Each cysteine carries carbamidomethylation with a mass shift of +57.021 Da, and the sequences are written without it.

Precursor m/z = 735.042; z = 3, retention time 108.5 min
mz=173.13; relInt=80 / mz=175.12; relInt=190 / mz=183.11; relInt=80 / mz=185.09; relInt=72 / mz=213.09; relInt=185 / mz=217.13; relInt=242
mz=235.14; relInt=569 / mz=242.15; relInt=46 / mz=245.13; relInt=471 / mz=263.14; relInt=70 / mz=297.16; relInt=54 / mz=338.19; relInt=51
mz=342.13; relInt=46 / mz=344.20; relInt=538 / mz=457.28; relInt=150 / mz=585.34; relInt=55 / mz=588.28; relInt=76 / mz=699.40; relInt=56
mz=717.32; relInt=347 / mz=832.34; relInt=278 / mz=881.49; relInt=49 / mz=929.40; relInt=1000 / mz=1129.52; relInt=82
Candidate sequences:
1. YVPFVIQGGLSLPDESYYR	good
Mods: none
Molecular formula: C104H151N23O30
Calculated mass: 2202.0997 Da
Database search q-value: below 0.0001
Order not shown by the fragments: Y1-V2, P3-L10, S11-L12, S16-Y17
Annotation:
m/z 175.12: y1
m/z 185.09: int PD-CO
m/z 213.09: int PD
m/z 235.14: a2
m/z 242.15: int IQ
m/z 245.13: b2-H2O
m/z 263.14: b2
m/z 338.19: y2
m/z 342.13: int PDE
m/z 344.20: int VPF
m/z 457.28: int PFVI
m/z 585.34: int PFVIQ
m/z 588.28: y4
m/z 717.32: y5
m/z 832.34: y6
m/z 929.40: y7
m/z 1129.52: y9

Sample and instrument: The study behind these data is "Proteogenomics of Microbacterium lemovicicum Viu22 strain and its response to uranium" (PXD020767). The sample under study is from Microbacterium sp. LEw-1055. Sample details: strain: Viu22. Protein digestion was performed with trypsin. Instrument for these spectra: Q Exactive HF.